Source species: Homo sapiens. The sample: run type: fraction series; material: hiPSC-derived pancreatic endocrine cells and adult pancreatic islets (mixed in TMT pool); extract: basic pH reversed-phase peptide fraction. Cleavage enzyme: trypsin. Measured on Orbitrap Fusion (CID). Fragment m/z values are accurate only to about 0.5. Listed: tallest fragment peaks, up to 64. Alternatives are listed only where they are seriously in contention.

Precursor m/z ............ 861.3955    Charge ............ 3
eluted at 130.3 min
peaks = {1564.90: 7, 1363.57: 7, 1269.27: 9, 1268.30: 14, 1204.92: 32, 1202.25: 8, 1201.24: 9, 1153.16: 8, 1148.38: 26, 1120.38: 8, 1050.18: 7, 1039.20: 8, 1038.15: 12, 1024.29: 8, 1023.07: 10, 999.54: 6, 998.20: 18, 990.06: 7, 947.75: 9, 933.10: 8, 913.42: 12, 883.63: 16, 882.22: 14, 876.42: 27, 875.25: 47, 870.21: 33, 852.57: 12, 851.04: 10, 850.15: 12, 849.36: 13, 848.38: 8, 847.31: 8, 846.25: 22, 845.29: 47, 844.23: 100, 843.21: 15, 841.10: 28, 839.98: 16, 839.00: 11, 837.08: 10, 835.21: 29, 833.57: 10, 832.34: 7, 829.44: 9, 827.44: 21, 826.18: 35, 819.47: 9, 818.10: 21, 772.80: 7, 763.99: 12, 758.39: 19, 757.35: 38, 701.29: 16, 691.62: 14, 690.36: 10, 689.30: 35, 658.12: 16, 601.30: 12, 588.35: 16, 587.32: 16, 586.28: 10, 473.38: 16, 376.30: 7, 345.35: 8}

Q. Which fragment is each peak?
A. y4+ at 473.38; y5+ at 588.35; y6+ at 689.30; y7+ at 818.10; y8+ at 875.25; y11+ at 1268.30; y12++ at 691.62; y15++ at 870.21; b4+ at 757.35; b5+ at 844.23; b14++ at 947.75; b15++ at 998.20; b19++ at 1204.92; y12-H2O+ at 1363.57; b11-H2O++ or y13-H2O++ at 763.99; y16++ or a6+ at 913.42; y19++ or b18++ at 1148.38; y6+ iso1 at 690.36; b4+ iso1 at 758.39; b5+ iso1 at 845.29; y8+ iso1 at 876.42; y11+ iso1 at 1269.27

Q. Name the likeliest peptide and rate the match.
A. [+229.1629]-GC[+57.0215]FYSPPYLDDYGETDQGLR
Estimated confidence: near certain, 99%